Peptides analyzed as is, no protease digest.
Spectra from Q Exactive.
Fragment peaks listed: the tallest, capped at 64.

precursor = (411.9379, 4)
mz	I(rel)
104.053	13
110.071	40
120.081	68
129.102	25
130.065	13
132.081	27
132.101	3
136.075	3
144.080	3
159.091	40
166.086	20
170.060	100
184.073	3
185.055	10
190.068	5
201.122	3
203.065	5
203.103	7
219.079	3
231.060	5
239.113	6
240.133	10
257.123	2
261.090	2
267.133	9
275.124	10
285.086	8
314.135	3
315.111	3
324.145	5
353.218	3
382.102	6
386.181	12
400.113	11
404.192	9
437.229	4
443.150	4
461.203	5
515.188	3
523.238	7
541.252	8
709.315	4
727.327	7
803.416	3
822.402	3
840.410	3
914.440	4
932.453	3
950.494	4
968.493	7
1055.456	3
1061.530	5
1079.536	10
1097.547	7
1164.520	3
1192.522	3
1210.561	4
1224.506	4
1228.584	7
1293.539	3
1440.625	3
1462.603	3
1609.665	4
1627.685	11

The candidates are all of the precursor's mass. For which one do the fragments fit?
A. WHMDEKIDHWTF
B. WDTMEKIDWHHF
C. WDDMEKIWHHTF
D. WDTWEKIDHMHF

Chosen: C (WDDMEKIWHHTF).

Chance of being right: 99%
Marked peaks: 104.053: imm. M, 110.071: imm. H, 120.081: imm. F, 159.091: imm. W, 166.086: y1, 203.065: int. DD-28, 231.060: int. DD, 239.113: int. HT, 261.090: int. ME, 267.133: y2, 275.124: int. HH, 324.145: int. WH, 386.181: y3-18, 404.192: y3, 437.229: int. IWH, 461.203: int. WHH, 523.238: y4-18, 541.252: y4, 709.315: y5-18, 727.327: y5, 822.402: y6-18, 840.410: y6, 950.494: y7-18, 968.493: y7, 1079.536: y8-18, 1097.547: y8, 1210.561: y9-18, 1224.506: b9-17, 1228.584: y9, 1440.625: y11-18, 1462.603: b11-17